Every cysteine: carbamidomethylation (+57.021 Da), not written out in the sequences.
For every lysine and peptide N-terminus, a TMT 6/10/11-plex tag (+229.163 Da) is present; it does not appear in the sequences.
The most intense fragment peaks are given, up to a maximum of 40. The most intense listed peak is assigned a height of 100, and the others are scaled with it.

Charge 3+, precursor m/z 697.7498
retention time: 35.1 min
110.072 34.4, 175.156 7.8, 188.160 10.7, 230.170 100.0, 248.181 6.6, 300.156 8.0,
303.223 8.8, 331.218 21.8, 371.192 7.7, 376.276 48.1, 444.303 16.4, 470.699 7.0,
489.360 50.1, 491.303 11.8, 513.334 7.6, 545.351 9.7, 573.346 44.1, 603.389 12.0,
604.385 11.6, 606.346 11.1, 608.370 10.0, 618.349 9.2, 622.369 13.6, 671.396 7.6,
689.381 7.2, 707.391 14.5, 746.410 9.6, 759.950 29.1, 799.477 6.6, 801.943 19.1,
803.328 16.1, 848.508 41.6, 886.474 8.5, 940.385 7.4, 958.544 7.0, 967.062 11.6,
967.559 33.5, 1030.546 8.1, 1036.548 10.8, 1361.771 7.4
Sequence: TLEPSEKPFDLK
Match confidence: 99%
Calculated monoisotopic mass: 2090.2232 Da; Precursor error: +2.1 ppm; Bond coverage: 8 of 11; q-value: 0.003; Protein match: Coatomer subunit gamma-1 (COPG1, Q9Y678); Species: Homo sapiens; Observed mass: 2090.228 Da
Explained peaks:
mz,ion
376.276,y1
489.360,y2
604.385,y3
848.508,y5
603.389,y6++
759.950,y9++
331.218,b1
444.303,b2
573.346,b3
886.474,b6
622.369,b7++
801.943,b10++
303.223,a1
545.351,a3
671.396,PSEK internal
230.170,whole tag

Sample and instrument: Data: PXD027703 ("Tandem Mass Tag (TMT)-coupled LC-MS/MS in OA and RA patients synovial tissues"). This sample is of Homo sapiens origin. Peptides were generated by digestion with trypsin. Mass spectrometer Q Exactive, fragmentation HCD.